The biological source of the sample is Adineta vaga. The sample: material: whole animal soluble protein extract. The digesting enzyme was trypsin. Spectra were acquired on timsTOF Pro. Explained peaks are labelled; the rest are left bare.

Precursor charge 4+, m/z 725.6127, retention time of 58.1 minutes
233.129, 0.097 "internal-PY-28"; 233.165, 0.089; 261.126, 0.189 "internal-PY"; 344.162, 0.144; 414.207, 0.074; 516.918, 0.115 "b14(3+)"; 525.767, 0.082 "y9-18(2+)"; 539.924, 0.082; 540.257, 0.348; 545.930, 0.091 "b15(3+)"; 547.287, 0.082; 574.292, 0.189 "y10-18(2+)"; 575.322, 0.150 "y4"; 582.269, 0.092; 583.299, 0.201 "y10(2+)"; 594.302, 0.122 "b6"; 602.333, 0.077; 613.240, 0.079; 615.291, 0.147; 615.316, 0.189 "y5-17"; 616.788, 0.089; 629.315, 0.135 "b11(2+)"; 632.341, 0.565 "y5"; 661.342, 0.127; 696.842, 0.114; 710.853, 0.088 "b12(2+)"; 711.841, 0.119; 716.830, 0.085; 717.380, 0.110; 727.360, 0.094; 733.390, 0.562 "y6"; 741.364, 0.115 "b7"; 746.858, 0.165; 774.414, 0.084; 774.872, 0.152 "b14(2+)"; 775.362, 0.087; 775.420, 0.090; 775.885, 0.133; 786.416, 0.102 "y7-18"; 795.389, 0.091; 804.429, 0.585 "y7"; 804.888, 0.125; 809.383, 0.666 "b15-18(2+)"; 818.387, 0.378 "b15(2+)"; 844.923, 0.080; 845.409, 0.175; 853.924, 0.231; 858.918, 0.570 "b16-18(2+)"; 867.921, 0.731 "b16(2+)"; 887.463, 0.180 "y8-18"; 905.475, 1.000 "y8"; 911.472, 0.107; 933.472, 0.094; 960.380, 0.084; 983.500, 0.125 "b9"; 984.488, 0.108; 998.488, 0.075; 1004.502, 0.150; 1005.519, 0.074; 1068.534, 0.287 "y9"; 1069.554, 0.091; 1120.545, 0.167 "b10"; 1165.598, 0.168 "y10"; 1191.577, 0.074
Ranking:
* GKAEAHFEIHHYAGSVPYTATGWLEK (high)
Calculated mass: 2898.4089 Da
Precursor mass error: +4.4 ppm
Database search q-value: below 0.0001
Observed mass: 2898.422 Da